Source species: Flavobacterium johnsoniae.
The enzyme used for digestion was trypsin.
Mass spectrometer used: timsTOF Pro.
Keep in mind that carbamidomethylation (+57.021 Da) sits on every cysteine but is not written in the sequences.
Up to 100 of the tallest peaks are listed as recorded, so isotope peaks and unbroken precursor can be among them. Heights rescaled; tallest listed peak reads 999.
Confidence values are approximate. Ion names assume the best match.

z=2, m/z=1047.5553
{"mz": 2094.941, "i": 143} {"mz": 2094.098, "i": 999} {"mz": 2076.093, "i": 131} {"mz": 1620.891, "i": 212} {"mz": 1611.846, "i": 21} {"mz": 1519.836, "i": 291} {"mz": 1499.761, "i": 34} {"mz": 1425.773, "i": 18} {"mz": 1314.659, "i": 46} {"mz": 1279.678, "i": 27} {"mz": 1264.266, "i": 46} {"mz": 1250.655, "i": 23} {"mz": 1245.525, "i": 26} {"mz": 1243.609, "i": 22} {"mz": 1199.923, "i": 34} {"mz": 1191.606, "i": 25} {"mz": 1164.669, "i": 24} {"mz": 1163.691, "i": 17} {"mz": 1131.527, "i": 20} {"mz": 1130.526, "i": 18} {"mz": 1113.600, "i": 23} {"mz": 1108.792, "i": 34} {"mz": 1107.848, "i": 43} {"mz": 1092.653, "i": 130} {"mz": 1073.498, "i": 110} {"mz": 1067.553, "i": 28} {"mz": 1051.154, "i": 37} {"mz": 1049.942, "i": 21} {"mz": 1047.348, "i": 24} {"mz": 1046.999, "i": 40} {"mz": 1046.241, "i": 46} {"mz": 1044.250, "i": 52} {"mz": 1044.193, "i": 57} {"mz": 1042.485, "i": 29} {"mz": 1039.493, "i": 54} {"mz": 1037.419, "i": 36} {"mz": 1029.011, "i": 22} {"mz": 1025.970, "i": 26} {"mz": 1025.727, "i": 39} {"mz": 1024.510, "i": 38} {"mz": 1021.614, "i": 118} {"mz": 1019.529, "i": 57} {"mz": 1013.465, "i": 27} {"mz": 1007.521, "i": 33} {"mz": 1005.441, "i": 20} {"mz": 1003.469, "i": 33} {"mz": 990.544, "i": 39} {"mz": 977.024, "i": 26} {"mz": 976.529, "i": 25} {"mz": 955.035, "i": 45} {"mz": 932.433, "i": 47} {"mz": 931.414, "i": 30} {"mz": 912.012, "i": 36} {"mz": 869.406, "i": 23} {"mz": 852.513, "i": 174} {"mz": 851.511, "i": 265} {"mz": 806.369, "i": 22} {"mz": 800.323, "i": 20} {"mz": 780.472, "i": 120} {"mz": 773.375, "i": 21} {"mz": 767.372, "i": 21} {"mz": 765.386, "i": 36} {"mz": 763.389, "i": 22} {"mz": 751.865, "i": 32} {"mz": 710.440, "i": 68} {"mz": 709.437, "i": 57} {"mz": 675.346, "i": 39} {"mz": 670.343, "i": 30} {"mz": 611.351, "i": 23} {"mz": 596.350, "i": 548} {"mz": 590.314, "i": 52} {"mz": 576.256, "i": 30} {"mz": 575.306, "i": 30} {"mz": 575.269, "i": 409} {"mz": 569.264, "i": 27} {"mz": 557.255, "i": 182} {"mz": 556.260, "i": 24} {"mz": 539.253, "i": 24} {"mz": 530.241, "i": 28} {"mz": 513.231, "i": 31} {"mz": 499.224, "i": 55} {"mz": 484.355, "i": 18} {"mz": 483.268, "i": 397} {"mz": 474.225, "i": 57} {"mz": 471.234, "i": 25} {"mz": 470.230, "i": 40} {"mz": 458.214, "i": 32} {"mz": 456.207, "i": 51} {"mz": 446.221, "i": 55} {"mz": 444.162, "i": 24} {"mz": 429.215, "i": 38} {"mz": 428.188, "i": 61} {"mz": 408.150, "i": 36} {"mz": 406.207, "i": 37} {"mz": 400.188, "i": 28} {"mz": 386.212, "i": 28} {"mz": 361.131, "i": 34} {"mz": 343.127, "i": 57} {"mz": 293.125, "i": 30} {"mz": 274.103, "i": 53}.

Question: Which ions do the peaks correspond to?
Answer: 274.10 [b3] | 343.13 [b4-H2O] | 361.13 [b4] | 386.21 [y3] | 456.21 [b5-H2O] | 474.23 [b5] | 483.27 [y4] | 556.26 [internal-PMQAAG] | 557.26 [b6-H2O] | 575.27 [b6] | 596.35 [y5] | 709.44 [y6] | 780.47 [y7] | 851.51 [y8] | 852.51 [y8 13C] | 931.41 [b9] | 1021.61 [y10] | 1073.50 [b11] | 1092.65 [y11] | 1130.53 [b12] | 1131.53 [b12 13C] | 1163.69 [y12] | 1243.61 [b13] | 1314.66 [b14] | 1519.84 [y15] | 1611.85 [b17] | 1620.89 [y16] | 2094.10 [parent]

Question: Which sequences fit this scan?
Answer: DASSLTPMQAAGIAAILPNPR
Match probability: 99%

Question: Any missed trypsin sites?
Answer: Count: 0.

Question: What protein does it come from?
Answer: Biosynthetic peptidoglycan transglycosylase (mtgA, A0A1M5TH98), residues 205 to 225.

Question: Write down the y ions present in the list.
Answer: y3, y4, y5, y6, y7, y8, y10, y11, y12, y15 and y16.

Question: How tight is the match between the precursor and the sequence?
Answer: Against the calculated m/z of 1047.5542, the error is +1.0 ppm.